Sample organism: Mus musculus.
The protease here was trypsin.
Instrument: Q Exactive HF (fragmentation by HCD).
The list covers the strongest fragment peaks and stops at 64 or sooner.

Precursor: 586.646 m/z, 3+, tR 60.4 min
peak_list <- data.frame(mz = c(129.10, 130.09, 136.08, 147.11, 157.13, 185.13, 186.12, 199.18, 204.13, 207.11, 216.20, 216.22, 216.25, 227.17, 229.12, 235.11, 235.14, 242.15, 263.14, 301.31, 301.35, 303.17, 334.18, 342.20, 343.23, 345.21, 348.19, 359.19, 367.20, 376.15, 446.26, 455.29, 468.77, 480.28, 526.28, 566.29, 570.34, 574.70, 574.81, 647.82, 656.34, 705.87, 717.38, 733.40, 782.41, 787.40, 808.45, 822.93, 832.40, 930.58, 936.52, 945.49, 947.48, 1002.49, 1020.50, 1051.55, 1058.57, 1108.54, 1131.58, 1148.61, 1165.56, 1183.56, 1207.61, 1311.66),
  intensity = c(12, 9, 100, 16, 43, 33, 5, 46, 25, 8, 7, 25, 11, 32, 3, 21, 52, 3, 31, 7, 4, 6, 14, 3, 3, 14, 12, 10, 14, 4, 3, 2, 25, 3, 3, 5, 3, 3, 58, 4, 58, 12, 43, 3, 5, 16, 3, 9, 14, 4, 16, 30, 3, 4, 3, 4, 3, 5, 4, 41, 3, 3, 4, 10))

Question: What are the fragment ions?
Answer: 147.11 y1 +K; 204.13 y2 +G; 367.20 y3 +Y; 480.28 y4 +L; 936.52 y8; 468.77 y8++; 1051.55 y9 +D; 526.28 y9++; 1148.61 y10 +P; 574.81 y10++; 1311.66 y11 +Y; 656.34 y11++; 705.87 y12++ +V; 787.40 y13++ +Y; 822.93 y14++ +A; 185.13 b2 +IA; 348.19 b3 +Y; 1207.61 b10; 129.10 y1-H2O; 130.09 y1-NH3; 186.12 y2-H2O; 1131.58 y10-NH3; 566.29 y10-NH3++; 647.82 y11-NH3++; 157.13 a2; 207.11 int AY-CO; 235.11 int AY; 235.14 int YV-CO; 263.14 int YV; 334.18 int AYV; 376.15 int YPD; 136.08 imm. Y

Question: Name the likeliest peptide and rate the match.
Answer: IAYVYPDQRTALYGK (very high, 99%)
Probably co-isolated: LLLDPSSTPTK (2+), giving 227.17 b2; 345.21 y3; 446.26 y4; 455.29 b4; 717.38 y7; 832.40 y8; 945.49 y9; 1058.57 y10